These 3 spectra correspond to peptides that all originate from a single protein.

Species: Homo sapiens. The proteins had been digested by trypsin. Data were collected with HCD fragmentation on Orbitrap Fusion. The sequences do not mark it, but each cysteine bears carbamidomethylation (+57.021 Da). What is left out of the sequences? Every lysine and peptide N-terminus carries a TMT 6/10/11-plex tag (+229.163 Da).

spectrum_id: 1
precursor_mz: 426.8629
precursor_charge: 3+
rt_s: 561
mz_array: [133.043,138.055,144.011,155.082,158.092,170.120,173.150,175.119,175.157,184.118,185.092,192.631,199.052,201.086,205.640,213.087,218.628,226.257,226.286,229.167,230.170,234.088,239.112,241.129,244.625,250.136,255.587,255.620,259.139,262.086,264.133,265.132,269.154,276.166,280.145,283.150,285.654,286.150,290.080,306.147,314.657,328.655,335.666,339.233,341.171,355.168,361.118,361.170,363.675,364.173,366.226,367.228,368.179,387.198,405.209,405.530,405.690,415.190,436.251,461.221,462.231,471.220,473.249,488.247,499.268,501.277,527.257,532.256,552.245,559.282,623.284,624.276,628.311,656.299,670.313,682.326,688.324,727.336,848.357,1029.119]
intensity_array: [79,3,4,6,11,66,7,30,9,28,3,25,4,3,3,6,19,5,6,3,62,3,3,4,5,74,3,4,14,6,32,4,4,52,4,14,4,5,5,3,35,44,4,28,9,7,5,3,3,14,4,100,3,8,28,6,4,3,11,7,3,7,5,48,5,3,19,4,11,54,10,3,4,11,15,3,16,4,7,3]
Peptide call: HCEAM(+15.99)ETR, 99%
Labelled peaks:
m/z 367.228: b1
m/z 133.043: imm(C(cam))
m/z 230.170: cleaved tag
m/z 559.282: y5-CH4SO
m/z 276.166: y2
m/z 488.247: y4-CH4SO
m/z 328.655: b3++
m/z 264.133: b2++
m/z 175.119: y1
m/z 184.118: b1++
m/z 405.209: y3
m/z 339.233: a1
m/z 527.257: b2
m/z 688.324: y6-CH4SO
m/z 259.139: y2-NH3
m/z 364.173: b4++
m/z 158.092: y1-NH3
m/z 552.245: y4
m/z 656.299: b3
m/z 623.284: y5
m/z 387.198: y3-H2O
m/z 848.357: y7-CH4SO
m/z 355.168: b4-H2O++
m/z 405.530: precursor-CH4SO+++
m/z 499.268: a2
m/z 361.118: int(CEA)
m/z 628.311: a3
m/z 727.336: b4

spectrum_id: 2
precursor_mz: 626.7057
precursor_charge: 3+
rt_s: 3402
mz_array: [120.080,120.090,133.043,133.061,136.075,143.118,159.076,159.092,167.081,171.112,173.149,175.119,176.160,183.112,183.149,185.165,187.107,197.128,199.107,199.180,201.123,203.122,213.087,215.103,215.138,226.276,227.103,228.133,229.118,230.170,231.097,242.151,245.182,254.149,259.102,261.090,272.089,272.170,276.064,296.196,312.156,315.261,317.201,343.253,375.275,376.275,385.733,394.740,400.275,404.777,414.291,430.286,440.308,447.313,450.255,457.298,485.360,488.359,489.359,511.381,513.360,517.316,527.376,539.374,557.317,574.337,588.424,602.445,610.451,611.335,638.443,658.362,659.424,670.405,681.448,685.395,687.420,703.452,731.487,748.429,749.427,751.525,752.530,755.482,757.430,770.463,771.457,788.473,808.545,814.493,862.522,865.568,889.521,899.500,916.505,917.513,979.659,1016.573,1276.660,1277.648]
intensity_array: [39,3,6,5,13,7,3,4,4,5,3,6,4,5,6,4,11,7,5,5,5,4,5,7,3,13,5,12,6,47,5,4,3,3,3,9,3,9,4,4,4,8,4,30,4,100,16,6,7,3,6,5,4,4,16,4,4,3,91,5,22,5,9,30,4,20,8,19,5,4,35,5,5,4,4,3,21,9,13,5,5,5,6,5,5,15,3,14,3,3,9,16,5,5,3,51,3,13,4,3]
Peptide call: SLSGLTEVMEILK, 99%
Labelled peaks:
m/z 376.275: y1
m/z 489.359: y2
m/z 917.513: b7
m/z 230.170: cleaved tag
m/z 687.420: b5
m/z 574.337: b4
m/z 602.445: y3
m/z 770.463: b6-H2O
m/z 788.473: b6
m/z 1016.573: b8
m/z 731.487: y4
m/z 862.522: y5
m/z 899.500: b7-H2O
m/z 430.286: b2
m/z 517.316: b3
m/z 659.424: a5
m/z 889.521: a7
m/z 1276.660: b10
m/z 317.201: b1
m/z 245.182: y2++

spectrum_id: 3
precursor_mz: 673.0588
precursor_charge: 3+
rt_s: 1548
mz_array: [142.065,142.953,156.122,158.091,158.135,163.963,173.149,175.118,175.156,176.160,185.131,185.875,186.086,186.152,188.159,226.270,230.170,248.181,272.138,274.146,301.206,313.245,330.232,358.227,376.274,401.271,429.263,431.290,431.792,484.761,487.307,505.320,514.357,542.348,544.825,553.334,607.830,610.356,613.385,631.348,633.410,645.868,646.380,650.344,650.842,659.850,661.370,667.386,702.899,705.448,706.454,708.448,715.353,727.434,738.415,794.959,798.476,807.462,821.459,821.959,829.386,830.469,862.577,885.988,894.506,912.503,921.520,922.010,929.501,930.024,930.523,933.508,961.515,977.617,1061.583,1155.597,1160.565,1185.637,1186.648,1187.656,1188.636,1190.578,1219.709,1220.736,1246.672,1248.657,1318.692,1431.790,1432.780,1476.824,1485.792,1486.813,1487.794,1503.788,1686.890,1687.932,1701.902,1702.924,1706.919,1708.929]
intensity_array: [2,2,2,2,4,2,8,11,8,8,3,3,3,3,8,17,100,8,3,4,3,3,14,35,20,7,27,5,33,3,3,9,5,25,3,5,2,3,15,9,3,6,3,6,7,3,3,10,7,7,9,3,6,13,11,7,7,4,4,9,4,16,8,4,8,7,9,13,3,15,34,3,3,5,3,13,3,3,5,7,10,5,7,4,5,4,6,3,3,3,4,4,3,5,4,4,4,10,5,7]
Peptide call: QALANANQDKEK, 99%
Labelled peaks:
m/z 230.170: cleaved tag
m/z 358.227: b1
m/z 431.792: y3++
m/z 429.263: b2
m/z 542.348: b3
m/z 376.274: y1
m/z 830.469: y11++
m/z 613.385: b4
m/z 330.232: a1
m/z 1155.597: b9
m/z 727.434: b5
m/z 738.415: y9++
m/z 667.386: precursor-NH3+++
m/z 821.959: y11-NH3++
m/z 505.320: y2
m/z 894.506: b7-H2O
m/z 862.577: y3
m/z 794.959: y10++
m/z 702.899: y8++
m/z 401.271: a2
m/z 1219.709: y6
m/z 798.476: b6
m/z 912.503: b7
m/z 645.868: y7++
m/z 977.617: y4
m/z 514.357: a3
m/z 553.334: y5++
m/z 821.459: b11++
m/z 487.307: y2-H2O
m/z 610.356: y6++
m/z 544.825: y5-NH3++
m/z 186.086: int(AN)
m/z 158.091: int(AN-CO)

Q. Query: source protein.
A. Bridge-like lipid transfer protein family member 3A (BLTP3A, Q6BDS2).

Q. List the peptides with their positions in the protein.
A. HCEAMETR (383-390), SLSGLTEVMEILK (783-795), QALANANQDKEK (1415-1426).

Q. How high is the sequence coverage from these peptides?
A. 33 of 1440 residues covered (2%).